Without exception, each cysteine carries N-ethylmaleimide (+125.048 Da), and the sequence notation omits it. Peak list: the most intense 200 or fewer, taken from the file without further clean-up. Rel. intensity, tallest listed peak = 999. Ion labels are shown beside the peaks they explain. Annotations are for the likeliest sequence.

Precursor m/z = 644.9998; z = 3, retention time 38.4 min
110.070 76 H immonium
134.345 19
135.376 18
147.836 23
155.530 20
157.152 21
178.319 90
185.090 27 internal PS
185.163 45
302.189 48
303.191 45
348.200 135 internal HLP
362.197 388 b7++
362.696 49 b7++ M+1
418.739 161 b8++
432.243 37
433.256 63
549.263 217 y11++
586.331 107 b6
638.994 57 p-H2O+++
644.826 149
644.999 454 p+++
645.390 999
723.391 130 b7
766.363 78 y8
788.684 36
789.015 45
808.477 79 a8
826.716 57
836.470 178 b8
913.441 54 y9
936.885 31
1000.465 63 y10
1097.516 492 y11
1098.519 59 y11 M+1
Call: RVTATGHLPSFSTTSSAGR
ID confidence: high
Mods: none; Elemental formula: C81H133N27O28; Calculated monoisotopic mass: 1931.9813 Da; Mass error: -1.9 ppm; Intensity explained: 62%; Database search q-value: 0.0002; Precursor neutral mass: 1931.978 Da; Residues whose order the peaks leave open: R1-G6, S12-R19

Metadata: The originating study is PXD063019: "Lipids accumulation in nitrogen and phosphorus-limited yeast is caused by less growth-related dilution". The study covers Yarrowia lipolytica and Rhodotorula toruloides. Recorded for this sample: strain: IFO0880; material: cells; method: label-free data-dependent acquisition, Orbitrap Fusion Lumos. Digestion protease: trypsin. The fragments were produced by HCD.